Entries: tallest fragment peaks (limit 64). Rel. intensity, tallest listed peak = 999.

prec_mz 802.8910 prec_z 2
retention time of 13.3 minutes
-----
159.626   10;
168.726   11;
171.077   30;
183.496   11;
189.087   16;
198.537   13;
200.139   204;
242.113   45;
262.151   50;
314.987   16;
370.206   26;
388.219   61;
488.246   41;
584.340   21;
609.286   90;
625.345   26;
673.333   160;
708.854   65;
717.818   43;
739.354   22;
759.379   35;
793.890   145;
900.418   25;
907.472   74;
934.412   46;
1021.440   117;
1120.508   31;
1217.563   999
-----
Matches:
1. STAKPVSESETPESR, probability 99%
Calculated monoisotopic mass: 1603.7689 Da; Error: -0.9 ppm; Explained intensity: 90%; Bond coverage: 9 of 14; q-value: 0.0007; Measured neutral mass: 1603.767 Da
Explained peaks:
-----
159.626   10 = unknown;
168.726   11 = unknown;
171.077   30 = b2-H2O;
183.496   11 = unknown;
189.087   16 = b2;
198.537   13 = unknown;
200.139   204 = int AK;
242.113   45 = b3-H2O;
262.151   50 = y2;
314.987   16 = unknown;
370.206   26 = b4-H2O;
388.219   61 = b4;
488.246   41 = y4;
584.340   21 = b6;
609.286   90 = y11^2;
625.345   26 = unknown;
673.333   160 = y12^2;
708.854   65 = y13^2;
717.818   43 = unknown;
739.354   22 = unknown;
759.379   35 = y14^2;
793.890   145 = p-H2O^2;
900.418   25 = unknown;
907.472   74 = unknown;
934.412   46 = y8;
1021.440   117 = y9;
1120.508   31 = y10;
1217.563   999 = y11
-----

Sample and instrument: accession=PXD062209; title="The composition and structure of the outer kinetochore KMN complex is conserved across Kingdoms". The sample comes from Arabidopsis thaliana. Affinity purification coupled to mass spectrometry in Arabidopsis cell suspension cultures was used to define the composition of the outer kinetochore KMN complex in plants. DSN1, CSM1 (N- and C-terminal GSrhino fusions) and KNL1 (N-terminal fusion) served as baits, each purified in triplicate. Interactors were filtered against a large control AP-MS dataset of non-related baits. Enzyme: trypsin. Instrument for these spectra: Q Exactive.